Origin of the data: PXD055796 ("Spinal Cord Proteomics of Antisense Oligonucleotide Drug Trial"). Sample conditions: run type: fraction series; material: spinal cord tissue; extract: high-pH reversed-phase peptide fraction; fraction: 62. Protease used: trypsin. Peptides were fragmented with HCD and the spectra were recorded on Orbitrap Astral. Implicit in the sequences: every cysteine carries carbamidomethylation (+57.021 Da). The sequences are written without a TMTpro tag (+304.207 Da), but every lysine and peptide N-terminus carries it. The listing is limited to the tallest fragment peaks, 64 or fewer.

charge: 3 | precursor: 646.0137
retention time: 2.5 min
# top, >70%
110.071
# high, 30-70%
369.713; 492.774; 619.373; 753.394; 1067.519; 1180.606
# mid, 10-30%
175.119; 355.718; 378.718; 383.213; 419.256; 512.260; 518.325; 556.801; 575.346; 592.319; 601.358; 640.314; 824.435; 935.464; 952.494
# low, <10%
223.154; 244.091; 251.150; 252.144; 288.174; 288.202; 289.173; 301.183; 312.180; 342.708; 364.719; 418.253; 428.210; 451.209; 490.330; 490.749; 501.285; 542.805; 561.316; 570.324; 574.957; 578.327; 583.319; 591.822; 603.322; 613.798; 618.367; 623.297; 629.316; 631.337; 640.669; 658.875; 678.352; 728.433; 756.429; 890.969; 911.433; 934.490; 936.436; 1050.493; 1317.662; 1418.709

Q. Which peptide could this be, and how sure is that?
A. NVTHIDQALQEAHR (99%)

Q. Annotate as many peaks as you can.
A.
110.071 immonium H
175.119 y(1)
223.154 internal HI-CO
244.091 internal DQ
251.150 internal HI
312.180 y(2)
369.713 b(4)-H2O 2+
378.718 b(4) 2+
383.213 y(3)
419.256 b(1)
428.210 internal IDQA
490.330 a(2)
492.774 b(6) 2+
512.260 y(4)
518.325 b(2)
556.801 b(7) 2+
583.319 b(8)-H2O 2+
592.319 b(8) 2+
601.358 b(3)-H2O
619.373 b(3)
640.314 y(5)
728.433 a(4)
753.394 y(6)
756.429 b(4)
824.435 y(7)
934.490 y(8)-H2O
935.464 y(8)-NH3
952.494 y(8)
1050.493 y(9)-NH3
1067.519 y(9)
1180.606 y(10)
1317.662 y(11)
1418.709 y(12)

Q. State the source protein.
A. 2-methoxy-6-polyprenyl-1,4-benzoquinol methylase, mitochondrial (COQ5, Q5HYK3), residues 221 to 234.

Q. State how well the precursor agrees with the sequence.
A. The m/z should be 646.0155 in theory, so the error is -2.8 ppm.